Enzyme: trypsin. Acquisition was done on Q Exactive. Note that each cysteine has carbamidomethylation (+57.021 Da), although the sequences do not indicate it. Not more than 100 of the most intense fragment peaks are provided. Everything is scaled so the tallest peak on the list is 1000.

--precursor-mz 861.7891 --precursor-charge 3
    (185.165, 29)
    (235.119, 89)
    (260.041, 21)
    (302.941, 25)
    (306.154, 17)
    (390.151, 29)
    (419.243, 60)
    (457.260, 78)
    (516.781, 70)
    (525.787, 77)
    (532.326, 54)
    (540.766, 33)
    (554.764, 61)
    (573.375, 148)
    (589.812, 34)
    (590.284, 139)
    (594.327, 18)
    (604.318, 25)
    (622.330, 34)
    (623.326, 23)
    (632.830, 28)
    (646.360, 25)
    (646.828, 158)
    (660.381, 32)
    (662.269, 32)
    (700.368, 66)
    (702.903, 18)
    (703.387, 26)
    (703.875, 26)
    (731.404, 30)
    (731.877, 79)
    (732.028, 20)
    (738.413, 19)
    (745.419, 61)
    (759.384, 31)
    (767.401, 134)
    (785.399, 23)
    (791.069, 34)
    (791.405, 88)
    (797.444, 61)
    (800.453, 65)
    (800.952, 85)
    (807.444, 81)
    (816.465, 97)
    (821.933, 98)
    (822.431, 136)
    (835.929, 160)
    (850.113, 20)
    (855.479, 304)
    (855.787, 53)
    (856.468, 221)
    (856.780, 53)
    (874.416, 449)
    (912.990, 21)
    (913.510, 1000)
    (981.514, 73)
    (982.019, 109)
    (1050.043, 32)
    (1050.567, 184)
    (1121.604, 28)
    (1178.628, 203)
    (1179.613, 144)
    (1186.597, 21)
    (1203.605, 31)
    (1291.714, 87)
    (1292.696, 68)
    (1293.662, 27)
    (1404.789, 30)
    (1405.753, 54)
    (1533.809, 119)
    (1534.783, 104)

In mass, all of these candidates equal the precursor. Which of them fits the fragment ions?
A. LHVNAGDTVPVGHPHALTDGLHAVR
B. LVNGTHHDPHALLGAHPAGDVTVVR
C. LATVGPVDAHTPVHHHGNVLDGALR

B, peptide LVNGTHHDPHALLGAHPAGDVTVVR. b and y ions that find a matching peak: 1 for A, 30 for B and 0 for C.

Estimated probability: 0.99
Annotated peaks: 185.17 -> a2+, 235.12 -> PH internal, 306.15 -> PHA internal, 390.15 -> HHD internal, 457.26 -> y9++, 516.78 -> y10-H2O++, 525.79 -> y10++, 532.33 -> PHALL internal, 554.76 -> b10++, 573.38 -> y5+, 589.81 -> y12++, 590.28 -> b11++, 604.32 -> b6-H2O+, 622.33 -> b6+, 646.36 -> y13++, 646.83 -> b12++, 702.90 -> y14++, 731.88 -> b14++, 738.41 -> y15++, 745.42 -> y7+, 759.38 -> b7+, 767.40 -> b15++, 791.07 -> y23+++, 791.41 -> y23+++ isotope, 816.47 -> y8+, 835.93 -> b16++, 855.48 -> y17++, 855.79 -> precursor-H2O+++, 874.42 -> b8+, 912.99 -> y18++, 913.51 -> y9+, 981.51 -> y19++, 982.02 -> y19++ isotope, 1050.04 -> y20++, 1050.57 -> y10+, 1121.60 -> y11+, 1178.63 -> y12+, 1291.71 -> y13+, 1404.79 -> y14+, 1405.75 -> b13+, 1533.81 -> b15+